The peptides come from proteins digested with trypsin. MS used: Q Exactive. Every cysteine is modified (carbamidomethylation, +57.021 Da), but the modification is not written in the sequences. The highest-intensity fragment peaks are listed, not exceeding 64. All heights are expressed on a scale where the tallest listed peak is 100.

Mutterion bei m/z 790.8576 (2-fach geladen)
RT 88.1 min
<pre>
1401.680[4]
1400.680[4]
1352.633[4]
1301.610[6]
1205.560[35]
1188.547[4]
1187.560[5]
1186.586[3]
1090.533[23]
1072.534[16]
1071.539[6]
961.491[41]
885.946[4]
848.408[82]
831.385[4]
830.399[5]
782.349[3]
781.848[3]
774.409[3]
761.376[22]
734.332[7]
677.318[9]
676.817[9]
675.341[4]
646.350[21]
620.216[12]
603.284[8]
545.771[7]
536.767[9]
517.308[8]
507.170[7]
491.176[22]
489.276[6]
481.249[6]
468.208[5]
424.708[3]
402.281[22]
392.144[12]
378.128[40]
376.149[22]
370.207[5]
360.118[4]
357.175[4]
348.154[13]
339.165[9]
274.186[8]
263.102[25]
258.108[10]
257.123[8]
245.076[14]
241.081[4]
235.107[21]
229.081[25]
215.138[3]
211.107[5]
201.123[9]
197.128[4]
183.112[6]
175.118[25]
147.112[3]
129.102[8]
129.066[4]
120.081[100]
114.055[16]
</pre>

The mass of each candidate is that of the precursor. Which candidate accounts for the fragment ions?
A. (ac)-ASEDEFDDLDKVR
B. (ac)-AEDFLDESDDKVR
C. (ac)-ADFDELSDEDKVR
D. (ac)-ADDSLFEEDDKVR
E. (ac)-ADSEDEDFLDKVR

C, sequence (ac)-ADFDELSDEDKVR.

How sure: very strong
Fragment annotation: 114.055: b1 | 120.081: immonium F | 175.118: y1 | 183.112: internal LS-H2O | 201.123: internal LS | 229.081: b2 | 235.107: internal DF-CO | 245.076: internal DE | 263.102: internal DF | 274.186: y2 | 348.154: a3 | 376.149: b3 | 378.128: internal DFD | 392.144: internal FDE | 402.281: y3 | 424.708: y7++ | 481.249: y8++ | 491.176: b4 | 507.170: internal DFDE | 517.308: y4 | 536.767: y9-H2O++ | 545.771: y9++ | 603.284: y10++ | 620.216: b5 | 646.350: y5 | 676.817: y11++ | 677.318: y11++ 13C | 734.332: y12++ | 761.376: y6 | 781.848: precursor-H2O++ | 782.349: precursor-NH3++ | 830.399: y7-H2O | 831.385: y7-NH3 | 848.408: y7 | 961.491: y8 | 1090.533: y9 | 1187.560: y10-H2O | 1205.560: y10 | 1352.633: y11
Likely co-fragmented peptide: EVQELGAQIVDNPAEVADKADR (3+, m/z 789.73): 357.175: b3 | 489.276: y4 | 675.341: y6 | 774.409: y7 | 1071.539: y10